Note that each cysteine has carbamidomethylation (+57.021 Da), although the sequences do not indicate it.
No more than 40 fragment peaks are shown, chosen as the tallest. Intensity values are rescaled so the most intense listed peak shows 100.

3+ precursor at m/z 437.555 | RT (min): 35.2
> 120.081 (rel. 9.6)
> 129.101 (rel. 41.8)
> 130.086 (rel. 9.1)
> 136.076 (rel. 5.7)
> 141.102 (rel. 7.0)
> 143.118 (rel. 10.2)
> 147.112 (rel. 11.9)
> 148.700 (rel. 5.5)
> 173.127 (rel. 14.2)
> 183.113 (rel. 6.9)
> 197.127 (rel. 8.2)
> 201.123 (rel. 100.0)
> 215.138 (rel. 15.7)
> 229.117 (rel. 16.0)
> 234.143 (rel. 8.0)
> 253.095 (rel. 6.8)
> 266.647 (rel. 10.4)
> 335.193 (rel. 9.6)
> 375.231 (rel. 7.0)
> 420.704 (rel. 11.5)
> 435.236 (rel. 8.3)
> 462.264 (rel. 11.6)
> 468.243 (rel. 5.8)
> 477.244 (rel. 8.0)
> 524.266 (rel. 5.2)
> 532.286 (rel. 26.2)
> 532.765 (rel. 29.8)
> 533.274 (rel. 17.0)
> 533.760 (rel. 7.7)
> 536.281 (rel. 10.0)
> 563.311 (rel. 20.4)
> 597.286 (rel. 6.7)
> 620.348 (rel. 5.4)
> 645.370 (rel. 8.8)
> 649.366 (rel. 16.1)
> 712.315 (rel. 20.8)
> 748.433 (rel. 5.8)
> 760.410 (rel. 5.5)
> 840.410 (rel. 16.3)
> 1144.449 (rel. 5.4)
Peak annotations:
147.112	y1
234.143	y2
335.193	y3
597.286	y5
712.315	y6
840.410	y7
420.704	y7++
477.244	y8++
229.117	b2
129.101	y1-H2O
130.086	y1-NH3
468.243	y8-H2O++
532.765	y9-H2O++
201.123	a2
120.081	immonium F
Potential peptides:
- DLELKDFDTSK (secure)
PTMs: none
Calculated mass: 1309.6402 Da
Intensity explained: 55%
Bond coverage: 8 of 10
Source protein: Mitochondrial Ribosomal Protein, Small (mrps-22, Q9U3Q0)
Location: 119-129
Precursor neutral mass: 1309.643 Da
Residues the ladder does not order: D1-L2, F7-D8

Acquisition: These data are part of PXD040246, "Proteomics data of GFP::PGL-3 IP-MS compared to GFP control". Derived from Caenorhabditis elegans. Recorded for this sample: material: embryos; treatment: heat stress (26 °C); extract: GFP-Trap immunoprecipitation. The proteins were cleaved with trypsin. These are HCD spectra acquired on Orbitrap Exploris 480.